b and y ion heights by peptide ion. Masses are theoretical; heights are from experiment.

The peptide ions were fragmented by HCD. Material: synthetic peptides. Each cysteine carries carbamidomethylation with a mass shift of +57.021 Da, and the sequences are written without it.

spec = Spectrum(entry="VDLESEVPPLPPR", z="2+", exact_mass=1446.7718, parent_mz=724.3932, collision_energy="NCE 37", Mz=[175.1190, 215.1026, 272.1717, 328.1867, 338.7107, 369.2245, 457.2293, 544.2613, 579.3613, 673.3039, 676.4141, 775.4825, 904.5251, 991.5571, 1120.5997, 1233.6837, 1348.7107], int=[10, 9, 1, 6, 4, 30, 3, 2, 7, 3, 100, 16, 7, 25, 13, 3, 1], ion=["y1", "b2", "y2", "b3", "y6++", "y3", "b4", "b5", "y5", "b6", "y6", "y7", "y8", "y9", "y10", "y11", "y12"])

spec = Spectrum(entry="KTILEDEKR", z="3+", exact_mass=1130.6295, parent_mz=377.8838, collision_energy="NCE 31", Mz=[175.1190, 216.6319, 274.1454, 303.2139, 338.6667, 343.2340, 395.2087, 432.2565, 451.7507, 502.2746, 547.2834, 676.3260, 789.4101], int=[29, 20, 8, 30, 5, 7, 31, 19, 11, 7, 30, 49, 100], ion=["y1", "y3++", "y4++", "y2", "y5++", "b3", "y6++", "y3", "y7++", "y8++", "y4", "y5", "y6"])

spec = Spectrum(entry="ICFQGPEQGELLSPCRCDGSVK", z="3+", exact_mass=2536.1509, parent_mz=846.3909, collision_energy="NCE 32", Mz=[147.1128, 246.1812, 274.1220, 333.1498, 333.2133, 390.2347, 421.1904, 505.2617, 539.7421, 549.2490, 583.2581, 606.2704, 639.8001, 665.2923, 696.3421, 760.8634, 789.3741, 821.3934, 853.4034, 917.9247, 960.4244, 966.4511, 981.4241, 994.9619, 1058.9911, 1078.4768, 1132.5254, 1165.5089, 1212.5406, 1278.5929, 1391.6770, 1520.7196, 1577.7411, 1705.7996], int=[13, 7, 91, 5, 3, 32, 13, 2, 5, 3, 10, 2, 4, 3, 7, 3, 22, 4, 15, 6, 1, 46, 2, 100, 12, 43, 32, 44, 5, 21, 14, 4, 15, 4], ion=["y1", "y2", "b2", "y6++", "y3", "y4", "b3", "y5", "y9++", "b4", "y10++", "b5", "y11++", "y6", "y12++", "y13++", "y14++", "y7", "y15++", "y16++", "b8", "y17++", "y8", "y18++", "y19++", "y9", "y20++", "y10", "y21++", "y11", "y12", "y13", "y14", "y15"])

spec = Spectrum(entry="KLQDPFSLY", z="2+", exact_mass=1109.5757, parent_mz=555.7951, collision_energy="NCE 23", Mz=[182.0812, 242.1863, 295.1652, 370.2449, 382.1973, 408.7162, 465.2582, 485.2718, 582.3246, 626.3184, 729.3930, 741.3454, 816.4250, 869.4039, 929.5091], int=[77, 2, 46, 11, 8, 8, 10, 13, 2, 11, 22, 9, 69, 2, 100], ion=["y1", "b2", "y2", "b3", "y3", "b7++", "b8++", "b4", "b5", "y5", "b6", "y6", "b7", "y7", "b8"])